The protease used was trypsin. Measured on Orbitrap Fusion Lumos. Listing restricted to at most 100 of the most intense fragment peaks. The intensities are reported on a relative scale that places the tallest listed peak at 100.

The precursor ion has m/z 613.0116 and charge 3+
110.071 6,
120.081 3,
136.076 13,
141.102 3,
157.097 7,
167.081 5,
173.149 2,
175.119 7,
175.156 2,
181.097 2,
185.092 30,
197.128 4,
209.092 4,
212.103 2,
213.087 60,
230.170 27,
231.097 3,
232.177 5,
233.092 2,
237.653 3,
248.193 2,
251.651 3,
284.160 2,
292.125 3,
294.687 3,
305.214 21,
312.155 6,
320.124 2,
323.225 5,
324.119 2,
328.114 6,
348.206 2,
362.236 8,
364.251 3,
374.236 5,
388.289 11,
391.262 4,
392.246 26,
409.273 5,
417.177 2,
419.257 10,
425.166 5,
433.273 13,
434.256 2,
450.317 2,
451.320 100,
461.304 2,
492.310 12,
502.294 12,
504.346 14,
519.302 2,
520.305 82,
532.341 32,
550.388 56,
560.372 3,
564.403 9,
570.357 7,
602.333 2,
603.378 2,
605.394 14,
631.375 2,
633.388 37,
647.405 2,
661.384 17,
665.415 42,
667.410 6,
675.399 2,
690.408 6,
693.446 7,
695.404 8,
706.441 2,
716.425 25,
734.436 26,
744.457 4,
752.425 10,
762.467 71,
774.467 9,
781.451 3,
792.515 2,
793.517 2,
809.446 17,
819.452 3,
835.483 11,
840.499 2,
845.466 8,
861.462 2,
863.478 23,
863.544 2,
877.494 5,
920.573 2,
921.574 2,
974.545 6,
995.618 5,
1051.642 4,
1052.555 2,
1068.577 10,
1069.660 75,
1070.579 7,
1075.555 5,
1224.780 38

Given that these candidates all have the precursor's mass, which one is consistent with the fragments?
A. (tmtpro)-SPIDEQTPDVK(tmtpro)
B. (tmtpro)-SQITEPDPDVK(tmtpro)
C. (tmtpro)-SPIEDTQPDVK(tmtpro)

B - (tmtpro)-SQITEPDPDVK(tmtpro). Matches (b and y ions) = 6 for A, 12 for B and 6 for C.

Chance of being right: 0.99
Peaks accounted for:
y1 451.320
y2 550.388
y3 665.415
y4 762.467
y5 877.494
y6 974.545
b1 392.246
b2 520.305
b3 633.388
b4 734.436
b5 863.478
b7 1075.555
y3-H2O 647.405
y4-H2O 744.457
b2-H2O 502.294
b4-H2O 716.425
b5-H2O 845.466
a1 364.251
a2 492.310
a3 605.394
a4 706.441
a5 835.483
int. PD-CO 185.092
int. PD 213.087
int. TE 231.097
int. PDV 312.155
int. DPD 328.114
int. PDPD 425.166
tag ion 305.214